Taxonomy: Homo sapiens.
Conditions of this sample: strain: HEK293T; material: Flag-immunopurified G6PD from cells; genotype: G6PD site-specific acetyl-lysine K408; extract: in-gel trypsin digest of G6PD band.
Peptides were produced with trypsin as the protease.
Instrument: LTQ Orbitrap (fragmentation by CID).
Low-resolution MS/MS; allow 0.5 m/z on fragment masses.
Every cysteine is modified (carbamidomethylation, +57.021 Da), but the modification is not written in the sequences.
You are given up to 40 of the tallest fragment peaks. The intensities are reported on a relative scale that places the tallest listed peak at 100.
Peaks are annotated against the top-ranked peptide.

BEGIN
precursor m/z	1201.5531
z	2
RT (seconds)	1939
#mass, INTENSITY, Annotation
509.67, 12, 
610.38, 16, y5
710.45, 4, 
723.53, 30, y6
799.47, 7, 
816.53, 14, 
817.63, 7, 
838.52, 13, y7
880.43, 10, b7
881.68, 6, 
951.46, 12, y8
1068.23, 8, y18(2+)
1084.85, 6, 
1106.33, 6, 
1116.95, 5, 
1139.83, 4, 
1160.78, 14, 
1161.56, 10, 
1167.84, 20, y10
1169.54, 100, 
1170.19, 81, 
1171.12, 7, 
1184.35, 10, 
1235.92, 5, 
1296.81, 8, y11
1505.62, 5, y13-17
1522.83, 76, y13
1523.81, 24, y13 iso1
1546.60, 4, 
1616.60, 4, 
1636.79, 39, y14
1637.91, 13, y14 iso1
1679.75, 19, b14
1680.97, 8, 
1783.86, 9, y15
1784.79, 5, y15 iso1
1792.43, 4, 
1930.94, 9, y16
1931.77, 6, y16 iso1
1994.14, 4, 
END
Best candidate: K[+42.0106]PGM[+15.9949]FFNPEESELDLTYGNR [very likely, 85%]; or K[+42.0106]P[+15.9949]GMFFNPEESELDLTYGNR [long shot, 10%]; or [+42.0106]-KPGM[+15.9949]FFNPEESELDLTYGNR [long shot, 5%]
The peaks do not settle the modification site.
PTMs: acetylation on K1 and oxidation on M4; Chemical formula: C106H156N26O36S; Calculated monoisotopic mass: 2401.0896 Da; Precursor mass error: +0.8 ppm; Backbone bonds with an ion: 11 of 19; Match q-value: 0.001; Species: Homo sapiens; Measured neutral mass: 2401.092 Da; Residues the ladder does not order: K1-P2, G3-M4, P8-E9, S11-E12, T16-R20